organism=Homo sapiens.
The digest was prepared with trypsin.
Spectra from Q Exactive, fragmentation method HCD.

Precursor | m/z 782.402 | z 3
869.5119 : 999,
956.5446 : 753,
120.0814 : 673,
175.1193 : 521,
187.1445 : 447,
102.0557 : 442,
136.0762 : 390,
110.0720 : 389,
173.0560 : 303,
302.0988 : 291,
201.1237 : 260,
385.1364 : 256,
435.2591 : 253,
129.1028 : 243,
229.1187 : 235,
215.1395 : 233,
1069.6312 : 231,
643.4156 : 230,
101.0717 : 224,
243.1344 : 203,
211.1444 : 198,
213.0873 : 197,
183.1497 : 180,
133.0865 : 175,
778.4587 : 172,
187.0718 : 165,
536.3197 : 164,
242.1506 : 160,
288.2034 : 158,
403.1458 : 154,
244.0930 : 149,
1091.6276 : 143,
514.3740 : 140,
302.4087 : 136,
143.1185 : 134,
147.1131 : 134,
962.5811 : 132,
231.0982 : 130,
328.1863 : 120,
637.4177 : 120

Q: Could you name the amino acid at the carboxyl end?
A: R = arginine.

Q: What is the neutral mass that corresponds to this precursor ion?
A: Neutral mass: 2344.184 Da; formula: (m/z − 1.00728) × 3.

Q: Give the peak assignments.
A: 175.1193 -> y1, 288.2034 -> y2, 514.3740 -> y4, 643.4156 -> y5, 869.5119 -> y7, 435.2591 -> y7 2+, 956.5446 -> y8, 1069.6312 -> y9, 173.0560 -> b2, 302.0988 -> b3, 403.1458 -> b4, 385.1364 -> b4-H2O, 187.0718 -> int GE, 187.1445 -> int TL-CO, 201.1237 -> int LS, 213.0873 -> int ET-H2O, 215.1395 -> int TL, 231.0982 -> int ET, 243.1344 -> int LE, 102.0557 -> imm(E)

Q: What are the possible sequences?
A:
  DGETLEELM(ox)K(gg)LSPEELLLR [0.99]

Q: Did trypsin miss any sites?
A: No missed sites.